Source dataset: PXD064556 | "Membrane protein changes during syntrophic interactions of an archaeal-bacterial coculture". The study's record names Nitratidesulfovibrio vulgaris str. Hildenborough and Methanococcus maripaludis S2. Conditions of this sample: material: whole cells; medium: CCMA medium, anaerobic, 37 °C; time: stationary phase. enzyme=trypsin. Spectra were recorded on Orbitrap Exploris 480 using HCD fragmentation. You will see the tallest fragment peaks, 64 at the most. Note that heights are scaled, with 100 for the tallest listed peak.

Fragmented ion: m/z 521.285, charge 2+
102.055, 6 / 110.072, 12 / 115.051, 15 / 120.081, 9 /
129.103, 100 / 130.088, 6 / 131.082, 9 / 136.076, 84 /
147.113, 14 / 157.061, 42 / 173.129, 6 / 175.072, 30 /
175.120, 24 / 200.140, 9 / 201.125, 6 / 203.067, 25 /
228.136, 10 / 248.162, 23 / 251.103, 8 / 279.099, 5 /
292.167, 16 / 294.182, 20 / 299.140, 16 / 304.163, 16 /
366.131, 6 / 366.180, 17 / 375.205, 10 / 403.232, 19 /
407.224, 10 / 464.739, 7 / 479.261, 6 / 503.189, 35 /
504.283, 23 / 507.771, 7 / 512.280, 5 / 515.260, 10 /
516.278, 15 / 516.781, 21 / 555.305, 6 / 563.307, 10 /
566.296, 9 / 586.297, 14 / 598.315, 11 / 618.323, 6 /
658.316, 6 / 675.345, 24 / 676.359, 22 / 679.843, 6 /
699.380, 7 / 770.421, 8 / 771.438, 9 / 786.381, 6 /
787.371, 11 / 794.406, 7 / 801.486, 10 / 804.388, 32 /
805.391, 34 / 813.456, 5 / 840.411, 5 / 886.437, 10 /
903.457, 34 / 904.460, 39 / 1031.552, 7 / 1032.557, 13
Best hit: IDHISIDTK
ID confidence: good
Other possibilities: none
Formula: C45H76N12O16
Theoretical neutral mass: 1040.5502 Da
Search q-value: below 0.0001
From protein: CBS domain Related protein (MMP0420, Q6M051)
Location: 247-255
Organism: Methanococcus maripaludis
Residues whose order the peaks leave open: I6-D7
Annotated peaks: 129.103 = y_1-H2O; 248.162 = y_2; 366.180 = b_3; 147.113 = y_1; 110.072 = imm H; 563.307 = y_5; 407.224 = y_7++; 566.296 = b_5; 464.739 = y_8++; 794.406 = b_7; 201.125 = a_2; 130.088 = y_1-NH3; 479.261 = b_4; 512.280 = precursor-H2O++; 813.456 = y_7
Another precursor seems to contribute: SDYYKVEGNTVER [z=3] - 175.120 = y_1; 203.067 = b_2; 304.163 = y_2; 366.131 = b_3; 403.232 = y_3; 504.283 = y_4; 618.323 = y_5; 675.345 = y_6; 804.388 = y_7; 903.457 = y_8; 1031.552 = y_9